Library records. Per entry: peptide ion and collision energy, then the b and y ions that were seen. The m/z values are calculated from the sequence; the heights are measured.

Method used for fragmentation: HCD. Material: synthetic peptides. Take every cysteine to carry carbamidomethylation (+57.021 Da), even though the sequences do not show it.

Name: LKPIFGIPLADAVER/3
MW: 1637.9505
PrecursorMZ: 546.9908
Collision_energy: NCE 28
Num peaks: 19
175.119 2 y1
242.186 6 b2
304.162 3 y2
328.710 1 b6^2
330.669 2 y6^2
339.239 1 b3
385.252 3 b7^2
403.230 6 y3
433.779 4 b8^2
435.738 100 y8^2
474.267 9 y4
589.294 18 y5
656.413 15 b6
660.331 34 y6
699.393 5 y13^2
769.497 30 b7
773.415 11 y7
870.468 37 y8
979.634 2 b9

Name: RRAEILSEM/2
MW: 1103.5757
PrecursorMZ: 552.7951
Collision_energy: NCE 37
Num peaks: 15
150.058 66 y1
257.148 99 b4^2
279.101 10 y2
313.690 35 b5^2
366.133 10 y3
370.232 55 b6^2
413.748 52 b7^2
478.270 100 b8^2
479.217 4 y4
513.289 8 b4
626.373 24 b5
739.457 17 b6
826.489 9 b7
948.482 5 y8
955.532 5 b8

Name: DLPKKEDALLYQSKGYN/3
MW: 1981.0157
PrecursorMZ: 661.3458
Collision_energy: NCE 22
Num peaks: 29
133.061 37 y1
229.118 39 b2
296.124 4 y2
326.171 2 b3
348.669 5 y6^2
353.146 3 y3
413.719 6 b7^2
430.201 43 y7^2
481.241 11 y4
486.743 18 y8^2
505.779 14 b9^2
543.285 4 y9^2
562.322 43 b10^2
568.273 48 y5
643.853 28 b11^2
696.331 60 y6
707.882 24 b12^2
751.398 6 b13^2
815.446 8 b14^2
826.430 2 b7
828.933 2 y14^2
843.957 8 b15^2
859.394 100 y7
877.460 34 y15^2
897.468 4 b8
925.488 48 b16^2
972.479 30 y8
1010.552 11 b9
1123.636 8 b10

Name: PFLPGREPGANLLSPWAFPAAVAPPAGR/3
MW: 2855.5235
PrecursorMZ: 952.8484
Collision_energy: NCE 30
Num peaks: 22
175.119 6 y1
245.128 28 b2
358.213 13 b3
453.761 6 y10^2
497.283 28 y5
568.320 18 y6
568.796 12 b11^2
625.338 5 b12^2
667.389 5 y7
725.396 6 b14^2
738.426 11 y8
797.430 8 b7
809.463 7 y9
902.481 6 b17^2
906.516 100 y10
1022.542 6 b10
1053.584 34 y11
1124.621 20 y12
1250.166 13 y25^2
1362.753 5 b13
1407.753 20 y14
1449.785 16 b14

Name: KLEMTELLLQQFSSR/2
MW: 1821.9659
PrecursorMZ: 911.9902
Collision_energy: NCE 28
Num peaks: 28
175.119 8 y1
242.186 19 b2
262.151 11 y2
349.183 25 y3
371.229 26 b3
496.251 26 y4
502.269 21 b4
603.317 17 b5
624.310 39 y5
732.360 26 b6
752.369 72 y6
845.444 44 b7
847.943 2 y14^2
865.453 100 y7
958.528 51 b8
978.537 83 y8
1071.612 34 b9
1091.621 54 y9
1199.670 16 b10
1220.663 38 y10
1321.711 49 y11
1327.729 7 b11
1452.752 31 y12
1474.797 6 b12
1561.829 2 b13
1581.794 31 y13
1648.861 1 b14
1694.878 12 y14

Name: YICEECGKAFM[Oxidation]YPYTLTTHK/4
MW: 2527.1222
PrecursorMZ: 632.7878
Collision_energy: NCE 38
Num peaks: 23
147.113 24 y1
277.155 60 b2
284.172 100 y2
300.179 4 y5^2
385.219 63 y3
437.185 20 b3
480.761 24 y8^2
486.267 77 y4
520.712 4 b8^2
556.231 17 b9^2
562.293 6 y9^2
566.228 9 b4
599.351 45 y5
629.765 6 b10^2
695.271 8 b5
700.399 92 y6
837.421 4 y14^2
863.462 49 y7
917.437 5 y15^2
960.515 80 y8
1111.455 15 b9
1123.578 13 y9
1258.523 5 b10

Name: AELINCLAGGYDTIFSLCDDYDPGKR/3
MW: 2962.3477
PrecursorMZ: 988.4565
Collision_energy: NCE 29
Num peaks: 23
175.119 14 y1
201.087 3 b2
314.171 41 b3
427.255 7 b4
457.288 100 y4
541.298 6 b5
563.235 5 y9^2
572.315 7 y5
701.329 9 b6
735.378 7 y6
736.827 5 y12^2
814.413 5 b7
850.405 6 y7
885.450 5 b8
901.407 6 y15^2
1039.960 17 y18^2
1075.478 23 y19^2
1125.463 17 y9
1132.020 10 y20^2
1238.547 9 y10
1269.057 6 y22^2
1325.579 16 y11
1472.647 15 y12